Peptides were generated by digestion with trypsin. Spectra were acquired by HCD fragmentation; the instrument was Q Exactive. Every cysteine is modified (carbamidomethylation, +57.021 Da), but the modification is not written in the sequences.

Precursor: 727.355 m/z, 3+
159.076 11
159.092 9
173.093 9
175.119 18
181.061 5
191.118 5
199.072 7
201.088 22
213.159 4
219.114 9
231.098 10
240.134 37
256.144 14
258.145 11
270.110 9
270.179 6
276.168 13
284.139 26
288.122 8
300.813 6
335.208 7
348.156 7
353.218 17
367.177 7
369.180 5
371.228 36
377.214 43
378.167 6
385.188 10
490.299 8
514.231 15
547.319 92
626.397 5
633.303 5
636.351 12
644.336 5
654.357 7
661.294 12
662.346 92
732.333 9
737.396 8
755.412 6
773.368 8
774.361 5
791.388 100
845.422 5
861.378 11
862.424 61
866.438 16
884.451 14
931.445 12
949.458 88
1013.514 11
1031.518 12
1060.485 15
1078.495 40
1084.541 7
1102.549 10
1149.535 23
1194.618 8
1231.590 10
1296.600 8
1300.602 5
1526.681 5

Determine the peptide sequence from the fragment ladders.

At charge 3+, a precursor m/z of 727.355 gives a neutral mass of 2179.043 Da.

From the C-terminus, the y series, with water plus one proton (19.018) as its origin:
y1 175.119: +156.101 = R
y2 276.168: +101.049 = T
y3 377.214: +101.046 = T
y4 490.299: +113.085 = L/I
y5 547.319: +57.020 = G
y6 662.346: +115.027 = D
y7 791.388: +129.042 = E
y8 862.424: +71.036 = A
y9 949.458: +87.034 = S
y10 1078.495: +129.037 = E
y11 1149.535: +71.040 = A
y12 1296.600: +147.065 = F
y14 1526.681: +230.081 = possibly E + T
The whole peptide (MH+) lies 653.37 above the last y ion, matching a stretch that the mass alone does not identify

b ions in order from the N-terminus, measured from a proton (1.007):
b2 258.145: +257.138 = possibly E + K, or R + T
b3 371.228: +113.083 = L/I
b5 654.357: +283.129 = possibly P + W
b6 755.412: +101.055 = T
b7 884.451: +129.039 = E
b8 1031.518: +147.067 = F
b9 1102.549: +71.031 = A
b10 1231.590: +129.041 = E

From these steps alone: [257.138]L[283.129]TEFAESAEDGLTTR. I and L are not distinguished.

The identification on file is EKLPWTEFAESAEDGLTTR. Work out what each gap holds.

The gap of 257.138 is EK, calculated 257.138.
The gap of 283.129 is PW, calculated 283.132.
Total: 2179.043 Da calculated, 2179.043 Da from the precursor.

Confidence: 99%
Fragment matches:
175.119	y1
276.168	y2
377.214	y3
490.299	y4
547.319	y5
662.346	y6
791.388	y7
862.424	y8
949.458	y9
1078.495	y10
1149.535	y11
1296.600	y12
1526.681	y14
258.145	b2
371.228	b3
654.357	b5
755.412	b6
884.451	b7
1031.518	b8
1102.549	b9
1231.590	b10
644.336	y6-H2O
774.361	y7-NH3
931.445	y9-H2O
1060.485	y10-H2O
240.134	b2-H2O
353.218	b3-H2O
636.351	b5-H2O
737.396	b6-H2O
866.438	b7-H2O
1013.514	b8-H2O
1084.541	b9-H2O
159.076	int SA
173.093	int AE-CO
191.118	int FA-CO
201.088	int AE
219.114	int FA
231.098	int TE
256.144	int PW-CO
284.139	int PW
348.156	int EFA
367.177	int PWT-H2O
378.167	int TEF
385.188	int PWT
514.231	int PWTE
661.294	int PWTEF
732.333	int PWTEFA
159.092	imm W